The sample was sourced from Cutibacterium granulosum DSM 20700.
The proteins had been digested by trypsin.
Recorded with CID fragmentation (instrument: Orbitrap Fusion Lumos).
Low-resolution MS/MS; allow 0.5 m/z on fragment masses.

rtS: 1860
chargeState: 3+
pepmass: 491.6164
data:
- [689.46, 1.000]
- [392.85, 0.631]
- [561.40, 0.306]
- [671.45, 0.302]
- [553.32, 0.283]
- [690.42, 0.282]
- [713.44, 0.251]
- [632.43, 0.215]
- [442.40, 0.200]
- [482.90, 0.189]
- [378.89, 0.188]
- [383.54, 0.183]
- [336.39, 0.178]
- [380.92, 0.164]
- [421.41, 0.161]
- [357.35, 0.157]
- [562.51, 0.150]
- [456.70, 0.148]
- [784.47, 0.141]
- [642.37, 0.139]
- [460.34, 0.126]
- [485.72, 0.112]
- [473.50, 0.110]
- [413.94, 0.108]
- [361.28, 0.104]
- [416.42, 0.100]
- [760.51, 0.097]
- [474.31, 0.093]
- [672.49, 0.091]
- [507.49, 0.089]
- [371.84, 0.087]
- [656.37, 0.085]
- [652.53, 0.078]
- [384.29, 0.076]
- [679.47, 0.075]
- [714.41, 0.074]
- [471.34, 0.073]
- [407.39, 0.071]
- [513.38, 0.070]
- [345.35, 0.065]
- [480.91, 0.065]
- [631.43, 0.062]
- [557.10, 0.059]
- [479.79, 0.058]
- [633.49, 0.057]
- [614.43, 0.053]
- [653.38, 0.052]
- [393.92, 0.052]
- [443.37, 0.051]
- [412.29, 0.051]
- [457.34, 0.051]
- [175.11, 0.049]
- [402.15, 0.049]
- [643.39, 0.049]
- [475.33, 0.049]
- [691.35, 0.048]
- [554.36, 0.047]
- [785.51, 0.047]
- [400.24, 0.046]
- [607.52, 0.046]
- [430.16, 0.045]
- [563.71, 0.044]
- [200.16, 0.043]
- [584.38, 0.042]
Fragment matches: 200.16 [b_2+] | 336.39 [y_7-H2O++] | 345.35 [y_7++] | 357.35 [b_7++] | 361.28 [y_3+] | 380.92 [y_8++] | 392.85 [b_8++] | 400.24 [b_4+] | 416.42 [y_9++] | 421.41 [b_9++] | 456.70 [b_10++] | 460.34 [y_4+] | 480.91 [y_10++] | 485.72 [p-H2O+++] | 507.49 [b_11++] | 513.38 [b_5+] | 561.40 [y_5+] | 562.51 [y_5+ M+1] | 607.52 [b_13++] | 632.43 [y_6+] | 633.49 [y_6+ M+1] | 642.37 [b_6+] | 643.39 [b_6+ M+1] | 689.46 [y_7+] | 690.42 [y_7+ M+1] | 713.44 [b_7+] | 714.41 [b_7+ M+1] | 760.51 [y_8+] | 784.47 [b_8+] | 785.51 [b_8+ M+1]
Call: AKEALEAAGATVTLK
Conf.: almost certain, 99%
Modifications: none
Mass error: +1.9 ppm
Share of listed intensity explained: 62%
Bond coverage: 11 of 14
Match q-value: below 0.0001
From protein: Large ribosomal subunit protein bL12 (rplL, U1F873)
Position in protein: 117-131
Species: Cutibacterium granulosum